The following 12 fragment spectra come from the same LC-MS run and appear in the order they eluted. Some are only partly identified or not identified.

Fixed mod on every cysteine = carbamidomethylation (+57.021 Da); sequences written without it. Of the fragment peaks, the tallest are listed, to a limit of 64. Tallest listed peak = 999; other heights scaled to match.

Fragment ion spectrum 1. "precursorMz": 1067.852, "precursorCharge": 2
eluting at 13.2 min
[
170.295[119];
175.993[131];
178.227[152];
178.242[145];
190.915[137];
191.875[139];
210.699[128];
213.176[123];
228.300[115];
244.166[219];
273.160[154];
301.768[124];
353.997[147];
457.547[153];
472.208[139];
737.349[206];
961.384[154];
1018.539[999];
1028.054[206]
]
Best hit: AMGDEES[Phospho]GDSDGS[Phospho]PKTS[Phospho]PK (25%); else AMGDEESGDS[Phospho]DGS[Phospho]PKTS[Phospho]PK (15%)
Localization is not certain.
Matched peaks (best match): 244.17 [y2], 737.35 [y6], 961.38 [y8]

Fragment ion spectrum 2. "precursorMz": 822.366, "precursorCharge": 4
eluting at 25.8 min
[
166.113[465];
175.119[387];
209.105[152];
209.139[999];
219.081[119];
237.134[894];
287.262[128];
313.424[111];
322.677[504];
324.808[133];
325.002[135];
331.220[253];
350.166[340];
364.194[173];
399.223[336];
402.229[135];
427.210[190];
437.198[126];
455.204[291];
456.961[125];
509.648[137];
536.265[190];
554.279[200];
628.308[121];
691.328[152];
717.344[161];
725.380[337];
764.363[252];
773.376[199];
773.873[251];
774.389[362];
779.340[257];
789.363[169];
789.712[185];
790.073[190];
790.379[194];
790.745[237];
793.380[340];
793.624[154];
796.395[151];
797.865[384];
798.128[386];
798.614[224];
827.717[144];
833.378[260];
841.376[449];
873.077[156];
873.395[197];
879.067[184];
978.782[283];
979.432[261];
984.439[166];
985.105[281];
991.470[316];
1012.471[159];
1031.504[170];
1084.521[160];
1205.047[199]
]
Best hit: HVMSVHAS[Phospho]GDASHTARDEVDAAESTPTDRR with an M+1 precursor (25%); else HVMSVHASGDASHTARDEVDAAEST[Phospho]PTDRR with an M+1 precursor (15%); else HVMSVHASGDAS[Phospho]HTARDEVDAAESTPTDRR with an M+1 precursor (10%)
Localization is not certain.
Matched peaks (best match): 166.11 [y2(2+)], 175.12 [y1], 209.14 [a2], 237.13 [b2], 322.68 [y5(2+)], 331.22 [y2], 350.17 [b3-H2O], 364.19 [y6-H2O(2+)], 427.21 [a4], 437.20 [b4-H2O], 455.20 [b4], 536.27 [b5-H2O], 554.28 [b5], 691.33 [b6]

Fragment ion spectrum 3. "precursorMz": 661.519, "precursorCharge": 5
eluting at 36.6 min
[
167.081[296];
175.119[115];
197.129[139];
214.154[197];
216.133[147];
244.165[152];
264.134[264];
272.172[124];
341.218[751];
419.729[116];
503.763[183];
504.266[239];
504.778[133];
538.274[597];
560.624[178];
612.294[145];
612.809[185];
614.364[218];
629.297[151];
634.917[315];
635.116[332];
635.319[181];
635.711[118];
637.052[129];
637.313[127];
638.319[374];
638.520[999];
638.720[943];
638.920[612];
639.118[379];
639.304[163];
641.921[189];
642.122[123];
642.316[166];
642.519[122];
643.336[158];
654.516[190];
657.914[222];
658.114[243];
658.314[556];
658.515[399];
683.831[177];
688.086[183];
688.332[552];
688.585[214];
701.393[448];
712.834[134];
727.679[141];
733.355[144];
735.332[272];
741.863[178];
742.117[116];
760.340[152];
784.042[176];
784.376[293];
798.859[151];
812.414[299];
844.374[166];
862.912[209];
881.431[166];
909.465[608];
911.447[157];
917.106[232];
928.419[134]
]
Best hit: QLS[Phospho]KPLSERTN[Deamidated]SSDSERSPDLGHSTQIPR (15%); else QLSKPLSERTNSSDSERS[Phospho]PDLGHSTQIPR with an M+1 precursor (15%); else QLS[Phospho]KPLSERTNSSDSERSPDLGHSTQIPR with an M+1 precursor (10%); else QLSKPLS[Phospho]ERTNSSDSERSPDLGHSTQIPR with an M+1 precursor (10%)
Matched peaks (best match): 175.12 [y1], 214.15 [a2], 272.17 [y2], 419.73 [y7(2+)], 504.78 [y9(2+)], 560.62 [y15(3+)], 614.36 [y5], 641.92 [precursor-H3PO4(5+)], 642.12 [precursor-H3PO4(5+) iso1], 657.91 [precursor-H2O(5+)], 658.11 [precursor-NH3(5+)], 658.31 [precursor-NH3(5+) iso1], 658.52 [precursor-NH3(5+) iso2], 701.39 [y6], 727.68 [b19(3+)]

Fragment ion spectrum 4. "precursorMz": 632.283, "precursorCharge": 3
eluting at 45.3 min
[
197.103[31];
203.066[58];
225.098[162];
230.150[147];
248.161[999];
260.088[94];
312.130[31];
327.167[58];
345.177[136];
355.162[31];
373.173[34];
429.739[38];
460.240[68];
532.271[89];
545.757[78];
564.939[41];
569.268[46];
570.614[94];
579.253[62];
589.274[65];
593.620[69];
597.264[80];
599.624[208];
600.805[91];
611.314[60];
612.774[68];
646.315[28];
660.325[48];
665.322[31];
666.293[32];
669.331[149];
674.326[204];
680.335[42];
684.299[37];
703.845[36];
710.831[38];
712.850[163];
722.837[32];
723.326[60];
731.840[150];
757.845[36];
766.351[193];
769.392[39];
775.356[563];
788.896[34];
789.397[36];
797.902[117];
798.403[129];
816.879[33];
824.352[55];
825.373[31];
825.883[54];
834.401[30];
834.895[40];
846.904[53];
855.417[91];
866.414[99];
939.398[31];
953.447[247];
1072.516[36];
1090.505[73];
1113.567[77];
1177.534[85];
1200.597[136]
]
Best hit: SN[Deamidated]GLSHS[Phospho]WSERIPDTK (90%)
Theoretical neutral mass: 1893.8258 Da
Matched peaks: 197.10 [int. SH-CO], 203.07 [b2], 225.10 [int. SH], 230.15 [y2-H2O], 248.16 [y2], 260.09 [b3], 345.18 [y3-H2O], 355.16 [b4-H2O], 373.17 [b4], 429.74 [y7(2+)], 460.24 [y4], 569.27 [a6], 579.25 [b6-H2O], 597.26 [b6], 599.62 [precursor-H3PO4(3+)], 600.81 [y10-H3PO4(2+)], 612.77 [b11-H3PO4(2+)], 666.29 [b7-H3PO4], 669.33 [y11-H3PO4(2+)], 712.85 [y12-H3PO4(2+)], 769.39 [y13-H3PO4(2+)], 775.36 [b14-H3PO4(2+)], 797.90 [y14-H3PO4(2+)], 798.40 [y14-H3PO4(2+) iso1], 824.35 [b14(2+)], 825.88 [b15-H3PO4(2+)], 855.42 [y15-H3PO4(2+)], 939.40 [b9-H3PO4], 1113.57 [y9-H2O], 1200.60 [y10-H3PO4]

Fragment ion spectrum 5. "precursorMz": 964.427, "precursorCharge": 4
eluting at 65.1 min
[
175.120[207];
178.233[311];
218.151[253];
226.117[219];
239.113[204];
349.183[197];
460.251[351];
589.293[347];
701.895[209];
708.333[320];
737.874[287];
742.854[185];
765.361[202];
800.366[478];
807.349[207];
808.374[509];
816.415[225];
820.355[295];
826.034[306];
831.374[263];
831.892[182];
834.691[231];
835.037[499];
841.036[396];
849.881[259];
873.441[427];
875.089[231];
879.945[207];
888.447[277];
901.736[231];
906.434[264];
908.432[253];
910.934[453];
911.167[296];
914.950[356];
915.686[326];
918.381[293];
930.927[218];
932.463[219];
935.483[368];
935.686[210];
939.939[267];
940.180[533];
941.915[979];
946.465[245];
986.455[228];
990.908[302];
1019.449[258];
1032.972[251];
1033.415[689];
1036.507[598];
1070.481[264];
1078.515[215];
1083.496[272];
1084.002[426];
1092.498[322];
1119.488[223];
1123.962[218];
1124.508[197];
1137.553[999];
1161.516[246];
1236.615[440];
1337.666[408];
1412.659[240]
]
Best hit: SDRYSGHDDLIRS[Phospho]DVS[Phospho]DISTHTVTYGNIEGNAAK with an M+1 precursor (35%); else S[Phospho]DRYSGHDDLIRSDVS[Phospho]DISTHTVTYGNIEGNAAK with an M+1 precursor (25%); else SDRYS[Phospho]GHDDLIRSDVS[Phospho]DISTHTVTYGNIEGNAAK with an M+1 precursor (10%); else S[Phospho]DRYS[Phospho]GHDDLIRSDVSDISTHTVTYGNIEGNAAK with an M+1 precursor (10%)
Localization is not certain.
Matched peaks (best match): 218.15 [y2], 460.25 [y5], 589.29 [y6], 708.33 [b12(2+)], 737.87 [y14(2+)], 742.85 [b13-H3PO4(2+)], 800.37 [b14-H3PO4(2+)], 816.42 [y8], 831.89 [y16(2+)], 849.88 [b15-H3PO4(2+)], 873.44 [y9], 879.95 [y17-NH3(2+)], 888.45 [y17(2+)], 918.38 [b8], 990.91 [b17-H3PO4(2+)], 1033.42 [b9], 1036.51 [y10], 1070.48 [y20-NH3(2+)], 1137.55 [y11], 1236.62 [y12], 1337.67 [y13]

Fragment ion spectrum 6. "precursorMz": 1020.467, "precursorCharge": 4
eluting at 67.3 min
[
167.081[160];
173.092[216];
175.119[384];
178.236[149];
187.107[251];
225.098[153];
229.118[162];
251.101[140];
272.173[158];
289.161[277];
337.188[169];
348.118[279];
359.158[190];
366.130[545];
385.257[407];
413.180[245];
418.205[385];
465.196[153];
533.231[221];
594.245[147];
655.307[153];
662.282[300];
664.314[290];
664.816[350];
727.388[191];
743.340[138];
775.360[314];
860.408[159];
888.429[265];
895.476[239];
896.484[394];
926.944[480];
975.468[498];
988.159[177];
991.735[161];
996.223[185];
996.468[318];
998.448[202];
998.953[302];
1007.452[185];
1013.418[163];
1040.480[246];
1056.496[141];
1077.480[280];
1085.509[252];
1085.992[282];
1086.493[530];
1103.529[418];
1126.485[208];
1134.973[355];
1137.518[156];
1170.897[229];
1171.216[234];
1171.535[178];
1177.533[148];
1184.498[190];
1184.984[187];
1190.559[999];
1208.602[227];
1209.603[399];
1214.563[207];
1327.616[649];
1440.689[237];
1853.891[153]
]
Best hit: ATEGLYQAN[Deamidated]HKS[Phospho]IDKTEVCPWEIHSQSLLEDENR (45%); else ATEGLYQANHKS[Phospho]IDKTEVCPWEIHSQSLLEDENR with an M+1 precursor (20%); else ATEGLYQ[Deamidated]ANHKS[Phospho]IDKTEVCPWEIHSQSLLEDENR (15%); else ATEGLY[Phospho]QANHKSIDKTEVCPWEIHSQSLLEDENR with an M+1 precursor (5%)
Matched peaks (best match): 173.09 [b2], 175.12 [y1], 225.10 [int. HS], 229.12 [int. ID], 289.16 [y2], 359.16 [b4], 413.18 [int. PWE], 418.21 [y3], 533.23 [y4], 655.31 [y11-H2O(2+)], 662.28 [y5], 664.31 [y11(2+)], 664.82 [y11(2+) iso1], 775.36 [y6], 888.43 [y7], 926.94 [y15(2+)], 975.47 [y8], 998.45 [y24(3+)], 1056.50 [y17(2+)], 1085.51 [y9-H2O], 1086.49 [b10], 1103.53 [y9], 1171.54 [y19(2+)], 1190.56 [y10], 1214.56 [b11], 1327.62 [y11], 1440.69 [y12]

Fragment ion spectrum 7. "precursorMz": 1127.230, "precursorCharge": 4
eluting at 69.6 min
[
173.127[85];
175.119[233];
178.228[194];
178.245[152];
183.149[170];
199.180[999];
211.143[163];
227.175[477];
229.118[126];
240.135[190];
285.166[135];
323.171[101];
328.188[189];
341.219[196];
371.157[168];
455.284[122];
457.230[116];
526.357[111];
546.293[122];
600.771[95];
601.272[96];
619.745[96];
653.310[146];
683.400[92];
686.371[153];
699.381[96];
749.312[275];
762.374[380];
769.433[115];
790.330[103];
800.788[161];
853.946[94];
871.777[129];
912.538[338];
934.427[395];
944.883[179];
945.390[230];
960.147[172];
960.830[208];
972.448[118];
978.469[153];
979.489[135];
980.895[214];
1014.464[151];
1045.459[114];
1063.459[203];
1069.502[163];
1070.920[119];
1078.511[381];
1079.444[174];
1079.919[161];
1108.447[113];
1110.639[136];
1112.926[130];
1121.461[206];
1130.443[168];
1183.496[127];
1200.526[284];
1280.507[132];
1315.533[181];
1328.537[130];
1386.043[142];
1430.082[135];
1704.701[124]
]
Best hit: LILDVEKTPTPLMANDS[Phospho]TETS[Phospho]EAGEEEEDHEGDSENKER with an M+1 precursor (20%); else LILDVEKTPTPLMANDST[Phospho]ETS[Phospho]EAGEEEEDHEGDSENKER with an M+1 precursor (10%); else LILDVEKTPTPLMANDS[Phospho]T[Phospho]ETSEAGEEEEDHEGDSENKER with an M+1 precursor (10%); else LILDVEKTPTPLMANDS[Phospho]TET[Phospho]SEAGEEEEDHEGDSENKER with an M+1 precursor (10%)
Localization is not certain.
Matched peaks (best match): 175.12 [y1], 199.18 [a2], 227.18 [b2], 328.19 [int. LDV], 455.28 [b4], 457.23 [int. LDVE], 546.29 [y4], 600.77 [y10(2+)], 601.27 [y10(2+) iso1], 683.40 [b6], 762.37 [y6], 912.54 [b8], 934.43 [y8], 944.88 [y16(2+)], 945.39 [y16(2+) iso1], 1045.46 [y9-H2O], 1063.46 [y9], 1079.44 [y19-H3PO4(2+)], 1110.64 [b10], 1183.50 [y10-NH3], 1200.53 [y10], 1315.53 [y11]

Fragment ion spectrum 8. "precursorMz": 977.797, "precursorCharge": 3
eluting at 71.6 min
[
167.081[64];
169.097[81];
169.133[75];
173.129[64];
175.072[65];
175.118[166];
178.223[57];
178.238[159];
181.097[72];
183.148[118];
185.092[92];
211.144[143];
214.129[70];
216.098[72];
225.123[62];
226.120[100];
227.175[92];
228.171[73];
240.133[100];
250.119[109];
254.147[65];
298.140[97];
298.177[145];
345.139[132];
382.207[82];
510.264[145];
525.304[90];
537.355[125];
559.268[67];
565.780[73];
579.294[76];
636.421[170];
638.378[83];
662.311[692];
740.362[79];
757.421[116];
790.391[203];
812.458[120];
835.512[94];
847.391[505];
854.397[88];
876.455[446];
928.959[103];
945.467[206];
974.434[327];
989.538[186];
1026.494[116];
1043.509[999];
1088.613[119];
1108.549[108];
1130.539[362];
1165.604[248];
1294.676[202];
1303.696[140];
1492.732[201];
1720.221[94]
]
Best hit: GRIPIVAQNSEEES[Phospho]PLSPVGQPMGMAR with an M+1 precursor (85%)
Theoretical neutral mass: 2929.3827 Da
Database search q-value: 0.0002
Matched peaks: 167.08 [int. SP-H2O], 175.12 [y1], 183.15 [int. IP-CO], 185.09 [int. SP], 211.14 [int. IP], 214.13 [b2], 226.12 [int. QP], 254.15 [int. PVG], 298.18 [int. PLS], 382.21 [int. PVGQ], 537.36 [b5], 565.78 [y11(2+)], 636.42 [b6], 662.31 [y6], 835.51 [b8], 847.39 [y8], 1026.49 [y10-NH3], 1043.51 [y10], 1130.54 [y11], 1294.68 [b12], 1492.73 [b14-H3PO4]

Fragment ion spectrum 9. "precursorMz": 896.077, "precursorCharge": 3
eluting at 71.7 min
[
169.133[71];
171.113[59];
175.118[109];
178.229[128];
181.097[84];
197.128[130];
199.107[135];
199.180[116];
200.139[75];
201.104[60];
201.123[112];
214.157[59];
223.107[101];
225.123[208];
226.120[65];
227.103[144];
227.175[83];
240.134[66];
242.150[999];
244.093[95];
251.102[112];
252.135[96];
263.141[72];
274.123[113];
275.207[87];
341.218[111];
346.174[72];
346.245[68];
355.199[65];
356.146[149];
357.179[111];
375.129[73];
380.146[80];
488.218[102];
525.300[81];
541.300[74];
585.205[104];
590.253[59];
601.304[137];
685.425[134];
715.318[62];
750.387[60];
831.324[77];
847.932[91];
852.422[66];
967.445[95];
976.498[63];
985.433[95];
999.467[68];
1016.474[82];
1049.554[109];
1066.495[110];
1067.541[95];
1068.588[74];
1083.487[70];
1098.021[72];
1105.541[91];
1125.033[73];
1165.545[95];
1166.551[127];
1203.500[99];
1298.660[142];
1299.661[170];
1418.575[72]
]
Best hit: LQVPTPEEMSNLT[Phospho]PESS[Phospho]PELAKK with an M+1 precursor (65%); else LQVPT[Phospho]PEEMSNLTPESS[Phospho]PELAKK with an M+1 precursor (15%); else LQVPTPEEMS[Phospho]NLTPESS[Phospho]PELAKK with an M+1 precursor (5%)
Localization is not certain.
Matched peaks (best match): 214.16 [a2], 225.12 [b2-NH3], 242.15 [b2], 275.21 [y2], 341.22 [b3], 346.25 [y3], 356.15 [int. PEE], 685.43 [y6], 852.42 [y7], 1165.55 [y10], 1166.55 [y10 iso1]

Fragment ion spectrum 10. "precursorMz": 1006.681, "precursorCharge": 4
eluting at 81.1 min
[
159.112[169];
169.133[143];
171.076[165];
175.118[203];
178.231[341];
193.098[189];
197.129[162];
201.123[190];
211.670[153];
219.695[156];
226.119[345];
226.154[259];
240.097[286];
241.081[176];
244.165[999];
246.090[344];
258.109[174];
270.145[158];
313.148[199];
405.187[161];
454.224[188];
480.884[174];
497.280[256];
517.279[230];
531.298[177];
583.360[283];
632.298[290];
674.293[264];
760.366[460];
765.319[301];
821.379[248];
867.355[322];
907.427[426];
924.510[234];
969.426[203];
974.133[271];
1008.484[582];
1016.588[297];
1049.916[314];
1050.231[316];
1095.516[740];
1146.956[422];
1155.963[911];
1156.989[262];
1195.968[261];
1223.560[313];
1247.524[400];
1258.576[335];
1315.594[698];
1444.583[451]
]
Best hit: EQEASKESESSDHPPMVS[Phospho]EEDISVGYSTFQDCLPK with an M+1 precursor (45%); else EQEAS[Phospho]KESESSDHPPMVSEEDISVGYSTFQDCLPK with an M+1 precursor (15%); else EQEASKESESSDHPPMVSEEDIS[Phospho]VGYSTFQDCLPK with an M+1 precursor (10%); else EQEASKES[Phospho]ESSDHPPMVSEEDISVGYSTFQDCLPK with an M+1 precursor (10%)
Localization is not certain.
Matched peaks (best match): 201.12 [int. IS], 226.15 [y2-H2O], 240.10 [b2-H2O], 241.08 [b2-NH3], 244.17 [y2], 258.11 [b2], 454.22 [y7(2+)], 517.28 [y4], 632.30 [y5], 760.37 [y6], 907.43 [y7], 969.43 [b18-H3PO4(2+)], 1008.48 [y8], 1095.52 [y9], 1155.96 [b21-H3PO4(2+)], 1195.97 [b21-H2O(2+)], 1258.58 [y10], 1315.59 [y11], 1444.58 [b13]

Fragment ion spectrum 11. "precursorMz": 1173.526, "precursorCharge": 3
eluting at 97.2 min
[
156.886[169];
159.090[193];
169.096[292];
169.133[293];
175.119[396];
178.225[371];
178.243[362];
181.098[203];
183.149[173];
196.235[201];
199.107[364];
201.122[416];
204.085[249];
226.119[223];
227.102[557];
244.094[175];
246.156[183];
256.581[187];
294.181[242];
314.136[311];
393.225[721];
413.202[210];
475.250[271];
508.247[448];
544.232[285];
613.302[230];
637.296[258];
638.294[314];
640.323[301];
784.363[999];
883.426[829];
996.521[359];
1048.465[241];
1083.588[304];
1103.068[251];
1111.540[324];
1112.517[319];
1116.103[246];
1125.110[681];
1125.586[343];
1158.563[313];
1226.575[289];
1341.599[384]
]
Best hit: EVPESET[Phospho]PVDTNLIELDTNDDDIVFEDFAR with an M+1 precursor (50%); else EVPES[Phospho]ETPVDTNLIELDTNDDDIVFEDFAR with an M+1 precursor (25%)
Localization is not certain.
Matched peaks (best match): 175.12 [y1], 201.12 [a2], 246.16 [y2], 314.14 [int. PES], 393.23 [y3], 413.20 [int. VPES], 508.25 [y4], 637.30 [y5], 638.29 [y5 iso1], 784.36 [y6], 883.43 [y7], 996.52 [y8], 1111.54 [y9], 1226.58 [y10], 1341.60 [y11]

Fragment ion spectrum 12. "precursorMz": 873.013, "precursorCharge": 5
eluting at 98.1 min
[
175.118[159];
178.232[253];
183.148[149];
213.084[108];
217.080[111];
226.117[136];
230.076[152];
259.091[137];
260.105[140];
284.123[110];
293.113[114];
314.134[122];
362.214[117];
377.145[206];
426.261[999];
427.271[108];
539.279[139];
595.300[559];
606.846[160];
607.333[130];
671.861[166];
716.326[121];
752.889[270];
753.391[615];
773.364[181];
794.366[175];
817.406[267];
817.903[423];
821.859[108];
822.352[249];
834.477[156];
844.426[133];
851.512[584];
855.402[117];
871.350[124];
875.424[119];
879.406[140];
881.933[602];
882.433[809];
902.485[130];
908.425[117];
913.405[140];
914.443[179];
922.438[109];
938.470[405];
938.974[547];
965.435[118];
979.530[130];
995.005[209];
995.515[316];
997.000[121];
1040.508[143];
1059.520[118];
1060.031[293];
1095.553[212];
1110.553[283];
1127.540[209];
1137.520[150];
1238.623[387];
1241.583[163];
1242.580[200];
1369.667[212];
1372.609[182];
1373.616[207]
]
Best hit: LPPIHQFS[Phospho]IESDTDLS[Phospho]ETAELIEEYEVFDPTRPRPK with an M+2 precursor (25%); else LPPIHQFS[Phospho]IES[Phospho]DTDLSETAELIEEYEVFDPTRPRPK with an M+2 precursor (25%); else LPPIHQFS[Phospho]IESDT[Phospho]DLSETAELIEEYEVFDPTRPRPK with an M+2 precursor (20%); else LPPIHQFS[Phospho]IESDTDLSET[Phospho]AELIEEYEVFDPTRPRPK with an M+2 precursor (10%)
Localization is not certain.
Matched peaks (best match): 183.15 [a2], 314.13 [int. DPT], 426.26 [y7(2+)], 606.85 [y10(2+)], 752.89 [y12(2+)], 753.39 [y12(2+) iso1], 817.41 [y13(2+)], 817.90 [y13(2+) iso1], 821.86 [b14-H2O(2+)], 822.35 [b14-NH3(2+)], 834.48 [y7-NH3], 851.51 [y7], 881.93 [y14(2+)], 882.43 [y14(2+) iso1], 902.49 [b8-H3PO4], 938.47 [y15(2+)], 938.97 [y15(2+) iso1], 995.01 [y16(2+)], 995.52 [y16(2+) iso1], 1059.52 [y17(2+)], 1242.58 [b10], 1372.61 [b34(3+)]

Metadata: Sample: Mus musculus. Sample details: strain: C57; material: sensorimotor cortex homogenate; treatment: alpha-synuclein preformed fibrils; time: 3 months post-injection; extract: phosphopeptide enrichment (PolyMAC). Cleaved with trypsin. Instrument used: Orbitrap Fusion Lumos. Fragmentation used: HCD.